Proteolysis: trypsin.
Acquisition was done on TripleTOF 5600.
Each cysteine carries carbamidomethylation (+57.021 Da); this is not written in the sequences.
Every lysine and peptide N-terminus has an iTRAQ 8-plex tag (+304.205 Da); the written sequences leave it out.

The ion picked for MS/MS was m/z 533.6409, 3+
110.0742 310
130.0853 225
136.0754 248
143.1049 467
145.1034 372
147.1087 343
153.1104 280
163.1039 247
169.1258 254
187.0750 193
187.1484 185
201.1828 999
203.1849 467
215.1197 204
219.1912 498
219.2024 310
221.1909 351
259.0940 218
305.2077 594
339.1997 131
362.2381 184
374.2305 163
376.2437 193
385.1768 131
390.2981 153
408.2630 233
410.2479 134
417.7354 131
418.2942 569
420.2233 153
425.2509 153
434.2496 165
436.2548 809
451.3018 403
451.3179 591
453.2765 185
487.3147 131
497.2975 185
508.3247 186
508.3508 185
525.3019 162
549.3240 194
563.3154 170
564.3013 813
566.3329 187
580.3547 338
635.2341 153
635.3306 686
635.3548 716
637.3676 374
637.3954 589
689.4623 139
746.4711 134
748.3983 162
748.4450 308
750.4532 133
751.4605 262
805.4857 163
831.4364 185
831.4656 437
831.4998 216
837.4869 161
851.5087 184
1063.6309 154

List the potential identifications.
MQALTIGEK 99%

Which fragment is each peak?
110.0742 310 n/a
130.0853 225 n/a
136.0754 248 n/a
143.1049 467 n/a
145.1034 372 n/a
147.1087 343 n/a
153.1104 280 n/a
163.1039 247 n/a
169.1258 254 n/a
187.0750 193 n/a
187.1484 185 n/a
201.1828 999 n/a
203.1849 467 n/a
215.1197 204 n/a
219.1912 498 n/a
219.2024 310 n/a
221.1909 351 n/a
259.0940 218 n/a
305.2077 594 n/a
339.1997 131 n/a
362.2381 184 n/a
374.2305 163 n/a
376.2437 193 n/a
385.1768 131 n/a
390.2981 153 n/a
408.2630 233 a1
410.2479 134 n/a
417.7354 131 n/a
418.2942 569 n/a
420.2233 153 n/a
425.2509 153 n/a
434.2496 165 n/a
436.2548 809 b1
451.3018 403 n/a
451.3179 591 y1
453.2765 185 n/a
487.3147 131 n/a
497.2975 185 n/a
508.3247 186 n/a
508.3508 185 n/a
525.3019 162 n/a
549.3240 194 n/a
563.3154 170 n/a
564.3013 813 b2
566.3329 187 n/a
580.3547 338 y2
635.2341 153 n/a
635.3306 686 n/a
635.3548 716 b3
637.3676 374 n/a
637.3954 589 n/a
689.4623 139 n/a
746.4711 134 n/a
748.3983 162 n/a
748.4450 308 b4
750.4532 133 y4
751.4605 262 n/a
805.4857 163 n/a
831.4364 185 n/a
831.4656 437 b5-H2O
831.4998 216 n/a
837.4869 161 n/a
851.5087 184 y5
1063.6309 154 n/a